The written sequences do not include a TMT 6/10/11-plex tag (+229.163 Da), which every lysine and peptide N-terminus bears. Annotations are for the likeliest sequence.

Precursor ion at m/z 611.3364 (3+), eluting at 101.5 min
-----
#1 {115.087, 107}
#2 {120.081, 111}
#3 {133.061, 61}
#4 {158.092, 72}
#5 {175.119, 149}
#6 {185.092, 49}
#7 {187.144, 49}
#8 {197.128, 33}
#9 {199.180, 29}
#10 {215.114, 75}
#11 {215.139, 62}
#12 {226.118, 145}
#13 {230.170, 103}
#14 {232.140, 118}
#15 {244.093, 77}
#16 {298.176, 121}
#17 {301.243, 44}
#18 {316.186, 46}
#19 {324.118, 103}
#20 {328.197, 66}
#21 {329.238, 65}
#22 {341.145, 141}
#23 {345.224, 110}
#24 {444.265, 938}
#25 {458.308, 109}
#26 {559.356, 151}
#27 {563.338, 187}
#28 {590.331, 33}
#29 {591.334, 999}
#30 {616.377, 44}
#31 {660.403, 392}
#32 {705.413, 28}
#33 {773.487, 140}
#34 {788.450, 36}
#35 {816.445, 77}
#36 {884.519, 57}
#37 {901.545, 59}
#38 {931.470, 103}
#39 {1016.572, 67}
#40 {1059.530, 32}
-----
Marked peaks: {"175.119": "y1", "232.140": "y2", "345.224": "y3", "458.308": "y4", "559.356": "y5", "660.403": "y6", "773.487": "y7", "901.545": "y8", "1016.572": "y9", "329.238": "b1", "444.265": "b2", "591.334": "b3", "816.445": "b5", "931.470": "b6", "1059.530": "b7", "158.092": "y1-NH3", "215.114": "y2-NH3", "328.197": "y3-NH3", "884.519": "y8-NH3", "301.243": "a1", "563.338": "a3", "788.450": "a5", "187.144": "int(LT-CO)", "197.128": "int(LT-H2O)", "215.139": "int(LT)", "226.118": "int(PQ)", "244.093": "int(QD)", "298.176": "int(LTT-H2O)", "316.186": "int(LTT)", "341.145": "int(PQD)", "120.081": "imm(F)", "230.170": "intact tag"}
Rank 1: VDFPQDQLTTLIGR
Confidence: 99%
Mods: only the fixed ones | Elemental formula: C79[13C]4H135N20[15N]O25 | Monoisotopic mass: 1831.0043 Da | Cleavages seen: 12 of 13 | Protein's organism: Equus caballus | Precursor neutral mass: 1830.987 Da | Order taken from the database: P4-Q5

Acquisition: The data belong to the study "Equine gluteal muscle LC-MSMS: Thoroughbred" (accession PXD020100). The origin of the sample is Equus caballus. Sample conditions: strain: Thoroughbred; material: gluteus medius muscle; mixed groups: 5 RER-susceptible and 5 control horses in one TMT11 multiplex. Proteolysis: trypsin. Tandem mass spectra were obtained on Q Exactive HF.